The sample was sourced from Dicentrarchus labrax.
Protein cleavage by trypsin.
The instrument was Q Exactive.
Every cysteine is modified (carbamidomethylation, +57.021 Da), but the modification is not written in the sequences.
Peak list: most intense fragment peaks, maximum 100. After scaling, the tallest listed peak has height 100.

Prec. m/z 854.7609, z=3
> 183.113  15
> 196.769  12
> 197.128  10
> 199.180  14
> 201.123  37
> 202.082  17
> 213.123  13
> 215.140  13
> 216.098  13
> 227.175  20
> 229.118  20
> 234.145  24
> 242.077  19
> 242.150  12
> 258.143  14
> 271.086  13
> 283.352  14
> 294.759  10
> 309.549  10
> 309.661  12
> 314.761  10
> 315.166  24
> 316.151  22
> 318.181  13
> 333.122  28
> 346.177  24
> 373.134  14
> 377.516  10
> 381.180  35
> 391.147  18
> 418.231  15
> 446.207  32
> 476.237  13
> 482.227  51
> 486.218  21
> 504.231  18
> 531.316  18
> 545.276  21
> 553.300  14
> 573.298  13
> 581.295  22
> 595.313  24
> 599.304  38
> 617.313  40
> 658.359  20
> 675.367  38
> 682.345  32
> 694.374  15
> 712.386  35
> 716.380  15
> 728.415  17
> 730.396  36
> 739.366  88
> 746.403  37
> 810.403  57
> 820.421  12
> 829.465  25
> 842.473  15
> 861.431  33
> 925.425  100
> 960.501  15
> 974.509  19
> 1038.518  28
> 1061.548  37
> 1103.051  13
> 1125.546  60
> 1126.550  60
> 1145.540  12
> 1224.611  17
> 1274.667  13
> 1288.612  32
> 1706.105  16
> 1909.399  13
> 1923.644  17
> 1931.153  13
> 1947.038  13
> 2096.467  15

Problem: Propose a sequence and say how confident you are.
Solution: TSSDLLLVMSNLYSLDAGSLTM(ox)SK 0.99

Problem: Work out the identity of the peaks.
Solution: 234.145 (y2); 381.180 (y3); 482.227 (y4); 595.313 (y5); 682.345 (y6); 739.366 (y7); 810.403 (y8); 925.425 (y9); 1038.518 (y10); 1125.546 (y11); 1288.612 (y12); 391.147 (b4); 504.231 (b5); 617.313 (b6); 730.396 (b7); 829.465 (b8); 960.501 (b9); 1274.667 (b12); 418.231 (y4-CH4SO); 531.316 (y5-CH4SO); 675.367 (y7-CH4SO); 746.403 (y8-CH4SO); 861.431 (y9-CH4SO); 974.509 (y10-CH4SO); 1061.548 (y11-CH4SO); 1224.611 (y12-CH4SO); 373.134 (b4-H2O); 486.218 (b5-H2O); 599.304 (b6-H2O); 712.386 (b7-H2O); 476.237 (a5); 183.113 (int(SL-H2O)); 197.128 (int(LT-H2O)); 199.180 (int(LL-CO)); 201.123 (int(SL)); 202.082 (int(SN)); 215.140 (int(LT)); 216.098 (int(AGS)); 227.175 (int(LL)); 229.118 (int(DL)); 258.143 (int(GSL)); 315.166 (int(SNL)); 316.151 (int(SDL)); 333.122 (int(MSN)); 446.207 (int(MSNL)); 1126.550 (y11 iso1)

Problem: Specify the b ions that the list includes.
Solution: b4, b5, b6, b7, b8, b9 and b12.

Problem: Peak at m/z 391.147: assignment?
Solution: The ion b4 accounts for m/z 391.147: the first 4 residues (TSSD), charge 1+.